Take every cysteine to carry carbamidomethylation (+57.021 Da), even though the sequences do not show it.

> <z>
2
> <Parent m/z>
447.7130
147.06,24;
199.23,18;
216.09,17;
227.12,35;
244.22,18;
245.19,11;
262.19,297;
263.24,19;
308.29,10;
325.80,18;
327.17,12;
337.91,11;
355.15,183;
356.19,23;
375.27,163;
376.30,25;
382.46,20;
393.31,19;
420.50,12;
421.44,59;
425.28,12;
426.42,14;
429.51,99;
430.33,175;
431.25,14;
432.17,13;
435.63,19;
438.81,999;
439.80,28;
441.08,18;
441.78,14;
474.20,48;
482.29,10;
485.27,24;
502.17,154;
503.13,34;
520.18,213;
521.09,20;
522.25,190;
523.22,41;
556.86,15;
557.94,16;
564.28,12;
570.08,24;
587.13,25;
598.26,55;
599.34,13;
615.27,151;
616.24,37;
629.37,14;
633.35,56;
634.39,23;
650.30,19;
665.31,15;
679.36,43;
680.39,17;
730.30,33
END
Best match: EDQFLDK (prob. 99%)
Modifications: none
Calculated mass: 893.4131 Da
Bonds covered: 4 of 6
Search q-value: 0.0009
Neutral mass: 893.411 Da
Fragment annotation: 147.06 is y(1), 227.12 is b(2)-H2O, 262.19 is y(2), 355.15 is b(3)-H2O, 375.27 is y(3), 376.30 is y(3) M+1, 438.81 is precursor-H2O(2+), 502.17 is b(4)-H2O, 520.18 is b(4), 521.09 is b(4) M+1, 522.25 is y(4), 523.22 is y(4) M+1, 615.27 is b(5)-H2O, 730.30 is b(6)-H2O

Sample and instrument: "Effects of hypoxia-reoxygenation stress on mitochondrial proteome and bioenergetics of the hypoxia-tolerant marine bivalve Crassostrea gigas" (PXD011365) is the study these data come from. Sample source (organism): Magallana gigas. Recorded for this sample: material: gill mitochondria; extract: phosphoprotein-enriched mitochondrial proteins. Proteins were proteolysed with trypsin. Fragment masses are of low resolution, good to about 0.5 m/z.